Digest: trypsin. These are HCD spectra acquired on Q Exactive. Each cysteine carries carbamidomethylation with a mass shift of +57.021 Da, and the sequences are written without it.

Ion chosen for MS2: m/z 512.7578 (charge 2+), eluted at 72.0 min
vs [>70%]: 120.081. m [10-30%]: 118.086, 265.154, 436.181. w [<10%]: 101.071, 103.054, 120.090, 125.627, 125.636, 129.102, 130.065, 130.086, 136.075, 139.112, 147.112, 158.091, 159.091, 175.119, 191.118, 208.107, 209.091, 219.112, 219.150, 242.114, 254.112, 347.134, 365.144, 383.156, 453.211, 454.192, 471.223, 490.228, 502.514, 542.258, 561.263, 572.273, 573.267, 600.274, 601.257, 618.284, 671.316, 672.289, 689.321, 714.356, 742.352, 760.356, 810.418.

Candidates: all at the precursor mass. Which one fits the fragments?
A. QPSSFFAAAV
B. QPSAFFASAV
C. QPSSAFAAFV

The answer is C, QPSSAFAAFV. Counting the matched b and y ions gives 1 for A, 1 for B and 6 for C.

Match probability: 0.99
Marked peaks:
m/z 118.086: y1
m/z 265.154: y2
m/z 471.223: b5
m/z 618.284: b6
m/z 689.321: b7
m/z 760.356: b8
m/z 208.107: b2-H2O
m/z 209.091: b2-NH3
m/z 383.156: b4-NH3
m/z 453.211: b5-H2O
m/z 454.192: b5-NH3
m/z 600.274: b6-H2O
m/z 601.257: b6-NH3
m/z 671.316: b7-H2O
m/z 672.289: b7-NH3
m/z 742.352: b8-H2O
m/z 101.071: a1
m/z 191.118: int(AF-CO)
m/z 219.112: int(AF)
m/z 490.228: int(PSSAF)
m/z 561.263: int(PSSAFA)
m/z 120.081: imm. F